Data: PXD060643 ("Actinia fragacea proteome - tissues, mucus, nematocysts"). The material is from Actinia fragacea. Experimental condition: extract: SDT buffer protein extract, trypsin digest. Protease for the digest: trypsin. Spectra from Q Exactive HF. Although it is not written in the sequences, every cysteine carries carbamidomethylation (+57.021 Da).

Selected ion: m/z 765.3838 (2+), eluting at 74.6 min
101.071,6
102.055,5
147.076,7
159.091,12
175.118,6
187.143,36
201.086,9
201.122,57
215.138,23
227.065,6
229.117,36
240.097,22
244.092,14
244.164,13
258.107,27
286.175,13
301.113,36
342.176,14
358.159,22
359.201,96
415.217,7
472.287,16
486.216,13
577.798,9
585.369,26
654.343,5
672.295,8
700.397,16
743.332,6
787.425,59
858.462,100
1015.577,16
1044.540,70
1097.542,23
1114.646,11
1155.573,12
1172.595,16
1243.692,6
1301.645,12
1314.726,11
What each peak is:
y8	858.46
y3	359.20
y9	1044.54
y7	787.43
a2	201.12
b2	229.12
int. EQ	258.11
y5	585.37
int. EQ-H2O	240.10
b3	358.16
y4	472.29
y6	700.40
y10	1172.60
y3-NH3	342.18
b4	486.22
immonium W	159.09
y10-NH3	1155.57
y11	1301.65
y10-H2O^2	577.80
b5	672.30
y1	175.12
b6	743.33
immonium Q	101.07
immonium E	102.06
Best candidate: DIEQWASDLLPSR (prob. 99%)
Calculated monoisotopic mass: 1528.7522 Da
Intensity explained: 74%
Source protein: 40S ribosomal protein S15a-like (LOC116303416, A0A6P8IRB2)
Location: 85-97
Observed mass: 1528.753 Da